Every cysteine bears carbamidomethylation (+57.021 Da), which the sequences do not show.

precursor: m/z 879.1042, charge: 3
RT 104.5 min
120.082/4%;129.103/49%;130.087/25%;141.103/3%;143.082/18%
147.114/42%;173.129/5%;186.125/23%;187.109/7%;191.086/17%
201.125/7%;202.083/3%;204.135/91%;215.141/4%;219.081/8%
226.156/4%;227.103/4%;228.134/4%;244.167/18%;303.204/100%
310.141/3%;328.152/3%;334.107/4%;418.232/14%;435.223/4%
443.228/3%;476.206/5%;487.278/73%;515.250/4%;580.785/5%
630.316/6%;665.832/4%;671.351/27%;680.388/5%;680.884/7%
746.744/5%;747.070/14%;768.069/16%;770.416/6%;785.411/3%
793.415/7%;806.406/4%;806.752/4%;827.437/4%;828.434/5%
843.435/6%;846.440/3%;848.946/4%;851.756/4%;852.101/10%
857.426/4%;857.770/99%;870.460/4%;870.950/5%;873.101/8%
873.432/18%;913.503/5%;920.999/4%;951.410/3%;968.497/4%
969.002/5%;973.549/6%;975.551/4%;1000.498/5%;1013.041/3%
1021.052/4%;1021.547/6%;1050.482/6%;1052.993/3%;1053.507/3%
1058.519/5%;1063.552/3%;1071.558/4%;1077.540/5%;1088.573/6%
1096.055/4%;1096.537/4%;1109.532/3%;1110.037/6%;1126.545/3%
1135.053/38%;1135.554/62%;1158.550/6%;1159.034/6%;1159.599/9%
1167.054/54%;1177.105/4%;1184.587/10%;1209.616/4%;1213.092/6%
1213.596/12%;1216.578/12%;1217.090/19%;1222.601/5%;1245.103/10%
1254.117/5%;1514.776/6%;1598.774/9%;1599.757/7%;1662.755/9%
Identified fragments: 129.103 = y1-H2O; 130.087 = y1-NH3; 147.114 = y1; 173.129 = TV-CO internal; 186.125 = y2-H2O; 187.109 = y2-NH3; 191.086 = a2; 201.125 = TV internal; 204.135 = y2; 219.081 = b2; 227.103 = PE internal; 303.204 = y3; 310.141 = PET-H2O internal; 328.152 = PET internal; 334.107 = b3; 418.232 = y4; 476.206 = b8(2+); 487.278 = y9(2+); 768.069 = y21(3+); 793.415 = y15(2+); 806.406 = y22(3+); 857.770 = precursor-CH4SO(3+); 873.101 = precursor-H2O(3+); 873.432 = precursor-NH3(3+); 920.999 = y17(2+); 951.410 = b8; 973.549 = y9; 1021.052 = y19(2+); 1021.547 = y19(2+) M+1; 1050.482 = b9; 1052.993 = b19(2+); 1071.558 = y10-NH3; 1088.573 = y10; 1109.532 = b20(2+); 1110.037 = b20(2+) M+1; 1158.550 = b21-NH3(2+); 1159.599 = y11; 1167.054 = b21(2+); 1216.578 = b22(2+); 1217.090 = b22(2+) M+1; 1245.103 = b23(2+); 1662.755 = b15
Top hit: SMDNM(ox)TVRVPETVADARQSIDVGK (99%)
Monoisotopic mass: 2634.2742 Da
Intensity explained: 65%
Protein's organism: Homo sapiens
Stretches of unproven order: S1-M2, N4-M5, T6-V7, P10-V13, A16-S19

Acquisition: The sample material stems from Homo sapiens. Sample conditions: method: Q Exactive, LC-MS/MS. Digestion: trypsin. Fragmentation was done with HCD.